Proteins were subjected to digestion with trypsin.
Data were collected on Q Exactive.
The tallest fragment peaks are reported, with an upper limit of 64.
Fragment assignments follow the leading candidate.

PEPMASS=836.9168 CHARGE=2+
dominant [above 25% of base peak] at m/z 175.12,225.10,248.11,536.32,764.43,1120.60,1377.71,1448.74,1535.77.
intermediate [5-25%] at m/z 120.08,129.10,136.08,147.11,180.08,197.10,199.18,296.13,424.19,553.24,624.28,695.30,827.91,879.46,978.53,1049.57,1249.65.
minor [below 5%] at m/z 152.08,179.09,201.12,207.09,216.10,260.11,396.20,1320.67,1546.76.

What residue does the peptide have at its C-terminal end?
Residue: arginine (R).

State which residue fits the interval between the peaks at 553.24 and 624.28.
Here the gap is 71.04, a match for alanine (A) with its residue mass of 71.04.

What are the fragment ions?
175.12 (y1+ +R), 536.32 (y4+ +TLF), 764.43 (y6+ +LD), 879.46 (y7+ +D), 978.53 (y8+ +V), 1049.57 (y9+ +A), 1120.60 (y10+ +A), 1249.65 (y11+ +E), 1320.67 (y12+ +A), 1377.71 (y13+ +G), 1448.74 (y14+ +A), 1535.77 (y15+ +S), 225.10 (b2+ +HS), 296.13 (b3+ +A), 424.19 (b5+ +GA), 553.24 (b6+ +E), 624.28 (b7+ +A), 695.30 (b8+ +A), 207.09 (b2-H2O+), 197.10 (a2+), 396.20 (a5+), 827.91 (parent-H2O++), 216.10 (int SAG), 120.08 (Imm-F)

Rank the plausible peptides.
{"HSAGAEAAVDLDTLFR": 0.99}

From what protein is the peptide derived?
5-methyltetrahydropteroyltriglutamate--homocysteine S-methyltransferase (LMXM_30_0010, E9B1E9), residues 86 to 101.

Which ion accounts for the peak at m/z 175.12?
The ion y1+ accounts for m/z 175.12: the last residue (R), charge 1+.